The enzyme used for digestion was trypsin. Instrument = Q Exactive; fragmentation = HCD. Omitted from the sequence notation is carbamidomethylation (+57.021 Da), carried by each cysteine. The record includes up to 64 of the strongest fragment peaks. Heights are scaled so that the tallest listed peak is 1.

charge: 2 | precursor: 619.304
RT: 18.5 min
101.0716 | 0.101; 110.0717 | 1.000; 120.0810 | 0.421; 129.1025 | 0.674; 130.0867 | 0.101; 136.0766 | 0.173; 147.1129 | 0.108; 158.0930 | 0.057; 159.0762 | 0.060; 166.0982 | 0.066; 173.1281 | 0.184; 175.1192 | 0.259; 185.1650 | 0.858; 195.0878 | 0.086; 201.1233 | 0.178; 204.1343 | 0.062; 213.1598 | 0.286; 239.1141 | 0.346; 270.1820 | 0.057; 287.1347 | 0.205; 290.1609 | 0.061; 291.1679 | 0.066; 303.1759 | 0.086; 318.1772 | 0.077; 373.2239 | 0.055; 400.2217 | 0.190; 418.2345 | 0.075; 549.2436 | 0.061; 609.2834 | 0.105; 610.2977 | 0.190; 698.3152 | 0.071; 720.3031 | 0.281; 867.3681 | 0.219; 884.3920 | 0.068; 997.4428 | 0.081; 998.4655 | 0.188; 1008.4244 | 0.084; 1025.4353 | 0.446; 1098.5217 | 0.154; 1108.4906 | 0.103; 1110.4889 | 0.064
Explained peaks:
ion	m/z
y1 +K	147.1129
y2 +G	204.1343
y3 +N	318.1772
y5 +CA	549.2436
y7 +GN	720.3031
y8 +F	867.3681
y10 +GT	1025.4353
b2 +VL	213.1598
b3 +G	270.1820
y1-H2O	129.1025
y1-NH3	130.0867
y10-NH3	1008.4244
a2	185.1650
p-H2O++	610.2977
internal-GT	159.0762
immonium F	120.0810
Top candidate: VLGTFGNCANGK
Probability: 0.99
Other possibilities: nothing close
Chemical formula: C52H84N16O17S | Monoisotopic mass: 1236.5921 Da | Backbone bonds with an ion: 8 of 11 | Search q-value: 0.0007 | Stretches of unproven order: V1-L2, G6-N7, C8-A9